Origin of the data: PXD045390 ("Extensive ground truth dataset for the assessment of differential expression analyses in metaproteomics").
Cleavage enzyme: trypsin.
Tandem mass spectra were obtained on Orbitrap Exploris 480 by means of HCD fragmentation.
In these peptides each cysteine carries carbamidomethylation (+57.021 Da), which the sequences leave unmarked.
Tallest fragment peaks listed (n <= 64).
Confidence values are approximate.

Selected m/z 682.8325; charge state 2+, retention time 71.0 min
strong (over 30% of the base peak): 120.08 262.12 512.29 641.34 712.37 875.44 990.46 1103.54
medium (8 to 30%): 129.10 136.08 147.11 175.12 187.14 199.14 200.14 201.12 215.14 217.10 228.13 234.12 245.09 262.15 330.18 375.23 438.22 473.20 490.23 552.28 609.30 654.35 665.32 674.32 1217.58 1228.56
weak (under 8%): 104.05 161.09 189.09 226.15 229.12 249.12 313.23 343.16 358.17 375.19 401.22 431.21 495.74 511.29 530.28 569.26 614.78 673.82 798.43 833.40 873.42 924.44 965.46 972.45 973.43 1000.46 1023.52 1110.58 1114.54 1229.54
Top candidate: FNLDYAEHISR, 99%
Theoretical neutral mass: 1363.6521 Da
Precursor mass error: -1.2 ppm
Share of listed intensity explained: 77%
Observed mass: 1363.650 Da
Residues the ladder does not order: none
Ion assignments:
- imm. F, 120.08
- b2, 262.12
- y8, 990.46
- y7, 875.44
- y9, 1103.54
- y6, 712.37
- y4, 512.29
- y5, 641.34
- y9 2+, 552.28
- y2, 262.15
- b2-NH3, 245.09
- imm. Y, 136.08
- parent-NH3 2+, 674.32
- a2, 234.12
- b4, 490.23
- y10 2+, 609.30
- y1, 175.12
- b4-NH3, 473.20
- internal-NL-CO, 200.14
- y10, 1217.58
- internal-NL, 228.13
- internal-IS, 201.12
- y3, 375.23
- y7 2+, 438.22
- y8 2+, 495.74
- internal-LD, 229.12
- internal-NLD, 343.16
- b3-NH3, 358.17
- y8-NH3, 973.43
- parent-H2O 2+, 673.82
- y8-H2O, 972.45